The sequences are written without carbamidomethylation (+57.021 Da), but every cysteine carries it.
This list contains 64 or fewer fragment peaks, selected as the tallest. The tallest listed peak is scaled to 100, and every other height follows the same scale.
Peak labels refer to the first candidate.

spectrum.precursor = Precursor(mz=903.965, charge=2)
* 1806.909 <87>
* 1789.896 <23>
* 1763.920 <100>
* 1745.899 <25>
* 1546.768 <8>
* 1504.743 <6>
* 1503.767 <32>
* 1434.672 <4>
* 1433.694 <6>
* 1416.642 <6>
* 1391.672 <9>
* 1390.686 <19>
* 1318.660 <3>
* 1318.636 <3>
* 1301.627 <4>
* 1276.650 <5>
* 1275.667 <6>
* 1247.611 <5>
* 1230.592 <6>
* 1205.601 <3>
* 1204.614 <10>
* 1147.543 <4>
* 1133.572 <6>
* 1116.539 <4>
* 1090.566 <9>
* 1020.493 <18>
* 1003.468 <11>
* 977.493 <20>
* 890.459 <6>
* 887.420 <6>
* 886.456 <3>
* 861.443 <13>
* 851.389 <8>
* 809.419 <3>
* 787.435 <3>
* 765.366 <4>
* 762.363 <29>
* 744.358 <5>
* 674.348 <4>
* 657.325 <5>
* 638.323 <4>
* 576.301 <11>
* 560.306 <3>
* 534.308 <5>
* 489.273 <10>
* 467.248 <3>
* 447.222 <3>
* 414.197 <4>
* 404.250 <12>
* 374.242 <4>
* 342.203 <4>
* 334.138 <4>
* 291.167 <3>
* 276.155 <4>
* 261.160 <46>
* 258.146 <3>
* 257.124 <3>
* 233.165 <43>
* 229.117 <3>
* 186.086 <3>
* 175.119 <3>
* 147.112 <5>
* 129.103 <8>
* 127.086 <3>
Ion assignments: prec at 1806.909, b2 at 261.160, a2 at 233.165, y7 at 762.363, y9 at 1020.493, y3 at 404.250, y9-NH3 at 1003.468, y5 at 576.301, b4 at 489.273, y1-H2O at 129.103, y14 at 1546.768, y10 at 1133.572, y13-NH3 at 1416.642, y11-NH3 at 1230.592, y13 at 1433.694, y1 at 147.112, y11 at 1247.611, y7-H2O at 744.358, b6-NH3 at 657.325, b6 at 674.348, y14-NH3++ at 765.366, int. LDAN at 414.197, b3 at 374.242, y12-NH3 at 1301.627, y2 at 276.155, y10-NH3 at 1116.539, int. LLD at 342.203, b7 at 787.435, b5 at 560.306, y12 at 1318.660, y2-H2O at 258.146
Sequence: FLLDANLSK(carb)GEGDKEK
Match confidence: 0.75

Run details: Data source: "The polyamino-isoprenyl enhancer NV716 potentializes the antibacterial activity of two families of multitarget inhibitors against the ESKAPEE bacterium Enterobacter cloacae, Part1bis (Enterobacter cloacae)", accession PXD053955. Organism: Enterobacter cloacae. Conditions of this sample: strain: ATCC 23355; material: cell lysate; extract: streptavidin enrichment of click-labelled proteins. Peptides were generated by digestion with trypsin. Spectra from Q Exactive Plus. Fragment m/z values are singly charged equivalents where a charge could be assigned, and as recorded otherwise.